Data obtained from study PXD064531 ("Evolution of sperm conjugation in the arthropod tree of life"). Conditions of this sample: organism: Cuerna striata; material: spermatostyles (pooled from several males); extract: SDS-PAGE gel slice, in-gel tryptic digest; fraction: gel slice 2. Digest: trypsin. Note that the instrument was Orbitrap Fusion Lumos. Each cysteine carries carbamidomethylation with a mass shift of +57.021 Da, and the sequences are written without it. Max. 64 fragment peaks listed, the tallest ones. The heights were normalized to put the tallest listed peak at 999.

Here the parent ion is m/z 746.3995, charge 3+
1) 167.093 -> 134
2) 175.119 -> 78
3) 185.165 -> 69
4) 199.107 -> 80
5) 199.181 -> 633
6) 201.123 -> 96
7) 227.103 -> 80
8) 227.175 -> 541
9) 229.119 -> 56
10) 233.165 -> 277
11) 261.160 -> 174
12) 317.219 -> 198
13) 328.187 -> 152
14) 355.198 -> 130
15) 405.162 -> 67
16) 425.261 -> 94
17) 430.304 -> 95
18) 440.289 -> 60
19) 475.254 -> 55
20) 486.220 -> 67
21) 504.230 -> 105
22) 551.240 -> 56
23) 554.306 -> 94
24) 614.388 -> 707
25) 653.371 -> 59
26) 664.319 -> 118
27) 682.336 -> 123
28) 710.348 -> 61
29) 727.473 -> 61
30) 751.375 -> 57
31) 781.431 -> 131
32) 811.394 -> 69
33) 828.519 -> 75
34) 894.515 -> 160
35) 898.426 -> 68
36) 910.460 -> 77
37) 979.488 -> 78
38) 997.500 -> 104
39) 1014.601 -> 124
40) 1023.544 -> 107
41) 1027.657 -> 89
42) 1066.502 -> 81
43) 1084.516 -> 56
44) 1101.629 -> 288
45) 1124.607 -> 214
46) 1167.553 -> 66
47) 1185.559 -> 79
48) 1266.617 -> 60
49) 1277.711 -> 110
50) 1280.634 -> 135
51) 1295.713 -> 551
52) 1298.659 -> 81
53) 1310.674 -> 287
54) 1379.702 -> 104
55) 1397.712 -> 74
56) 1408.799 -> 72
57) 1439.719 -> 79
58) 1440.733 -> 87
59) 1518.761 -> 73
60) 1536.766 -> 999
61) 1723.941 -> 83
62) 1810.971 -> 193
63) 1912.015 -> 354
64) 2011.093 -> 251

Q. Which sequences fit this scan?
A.
1. FLVDLIPEGETELQVEHLR	0.99

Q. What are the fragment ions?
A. 175.12 = y1; 233.17 = a2; 261.16 = b2; 328.19 = internal LVD; 425.26 = y3; 475.25 = b4; 554.31 = y4; 653.37 = y5; 781.43 = y6; 894.52 = y7; 1124.61 = y9; 1310.67 = y11; 1439.72 = y12; 1440.73 = y12 isotope; 1518.76 = y13-H2O; 1536.77 = y13

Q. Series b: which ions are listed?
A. b2 and b4.

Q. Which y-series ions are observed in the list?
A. y1, y3, y4, y5, y6, y7, y9, y11, y12 and y13.